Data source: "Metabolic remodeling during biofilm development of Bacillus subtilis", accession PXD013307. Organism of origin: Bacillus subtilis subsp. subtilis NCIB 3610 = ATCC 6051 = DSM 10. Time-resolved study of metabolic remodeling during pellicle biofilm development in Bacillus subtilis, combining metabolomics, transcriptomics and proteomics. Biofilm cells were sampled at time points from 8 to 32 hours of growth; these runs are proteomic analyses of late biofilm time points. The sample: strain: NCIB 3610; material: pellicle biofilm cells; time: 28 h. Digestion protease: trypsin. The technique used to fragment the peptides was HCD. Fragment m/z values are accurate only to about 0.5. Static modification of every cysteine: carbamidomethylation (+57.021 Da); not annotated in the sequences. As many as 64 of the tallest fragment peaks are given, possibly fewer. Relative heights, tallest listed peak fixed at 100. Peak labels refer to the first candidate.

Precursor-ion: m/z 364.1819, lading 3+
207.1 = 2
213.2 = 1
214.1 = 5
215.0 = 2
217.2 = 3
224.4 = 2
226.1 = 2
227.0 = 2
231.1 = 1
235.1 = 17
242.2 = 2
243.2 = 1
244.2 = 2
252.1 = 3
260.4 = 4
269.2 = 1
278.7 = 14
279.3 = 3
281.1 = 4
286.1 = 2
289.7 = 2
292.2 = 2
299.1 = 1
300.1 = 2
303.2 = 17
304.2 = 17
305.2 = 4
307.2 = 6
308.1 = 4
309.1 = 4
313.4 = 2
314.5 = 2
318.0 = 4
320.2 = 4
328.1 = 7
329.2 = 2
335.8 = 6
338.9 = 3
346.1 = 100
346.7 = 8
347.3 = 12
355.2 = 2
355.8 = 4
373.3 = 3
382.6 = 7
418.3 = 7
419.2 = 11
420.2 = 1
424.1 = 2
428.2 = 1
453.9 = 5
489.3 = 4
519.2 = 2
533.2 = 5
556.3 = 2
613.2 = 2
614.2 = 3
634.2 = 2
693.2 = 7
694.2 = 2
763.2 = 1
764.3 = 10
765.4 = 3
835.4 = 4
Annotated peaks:
- 303.2: y2
- 764.3: y6
- 693.2: y5
- 533.2: y4
- 835.4: y7
- 489.3: y9^2
- 765.4: y6 iso1
- 694.2: y5 iso1
Match: IAAAACDDKR [secure]
Modified residues: only the fixed ones; Calculated mass: 1089.5237 Da; Precursor error: +0.2 ppm; Share of listed intensity explained: 14%; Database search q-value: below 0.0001; Source protein: Ribosomal silencing factor RsfS (rsfS, P54457); Organism: Bacillus subtilis; Order taken from the database: K9-R10